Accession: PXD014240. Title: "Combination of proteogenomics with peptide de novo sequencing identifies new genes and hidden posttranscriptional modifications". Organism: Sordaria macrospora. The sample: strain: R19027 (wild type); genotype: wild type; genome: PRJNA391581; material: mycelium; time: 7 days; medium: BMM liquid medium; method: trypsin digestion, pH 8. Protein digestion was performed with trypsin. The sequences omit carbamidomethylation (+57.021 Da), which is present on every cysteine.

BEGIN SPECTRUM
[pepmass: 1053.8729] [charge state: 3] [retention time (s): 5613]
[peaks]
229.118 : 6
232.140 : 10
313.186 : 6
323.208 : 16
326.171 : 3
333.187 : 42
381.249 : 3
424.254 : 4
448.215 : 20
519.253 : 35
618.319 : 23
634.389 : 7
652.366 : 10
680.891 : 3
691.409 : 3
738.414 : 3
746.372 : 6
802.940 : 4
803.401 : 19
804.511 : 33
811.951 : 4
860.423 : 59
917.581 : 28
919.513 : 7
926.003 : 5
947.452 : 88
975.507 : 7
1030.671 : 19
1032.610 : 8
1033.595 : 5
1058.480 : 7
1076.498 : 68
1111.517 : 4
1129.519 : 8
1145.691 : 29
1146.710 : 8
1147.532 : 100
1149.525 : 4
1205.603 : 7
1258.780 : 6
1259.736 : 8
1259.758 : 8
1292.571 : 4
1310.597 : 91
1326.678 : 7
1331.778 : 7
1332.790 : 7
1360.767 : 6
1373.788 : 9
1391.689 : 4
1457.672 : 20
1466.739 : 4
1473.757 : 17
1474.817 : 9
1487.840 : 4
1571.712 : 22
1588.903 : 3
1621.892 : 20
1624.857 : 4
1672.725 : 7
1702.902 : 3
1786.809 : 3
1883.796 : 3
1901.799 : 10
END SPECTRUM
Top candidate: DLPPKTPLGLLLDNTNFYAESGGQVADTGR
ID confidence: confident
Mods: none
Precursor mass error: +2.7 ppm
Intensity explained: 75%
Species: Sordaria macrospora
Observed mass: 3158.597 Da
Order not shown by the fragments: D1-L2, P4-T6, P7-G9, G29-R30
Ion assignments: 1147.532: y12, 1310.597: y13, 947.452: y10, 1076.498: y11, 860.423: y9, 333.187: y3, 519.253: y5, 1145.691: b11, 618.319: y6, 1571.712: y15, 448.215: y4, 1457.672: y14, 803.401: y8, 323.208: int(PPK), 652.366: b6, 1901.799: y18, 232.140: y2, 1373.788: b13, 1129.519: y12-H2O, 1032.610: b10, 634.389: int(PPKTPL), 919.513: b9, 1058.480: y11-H2O, 229.118: b2, 1258.780: b12, 746.372: y7, 1292.571: y13-H2O, 424.254: int(PPKT), 1487.840: b14, 1588.903: b15, 1786.809: y17, 326.171: b3, 381.249: int(PLGL), 1883.796: y18-H2O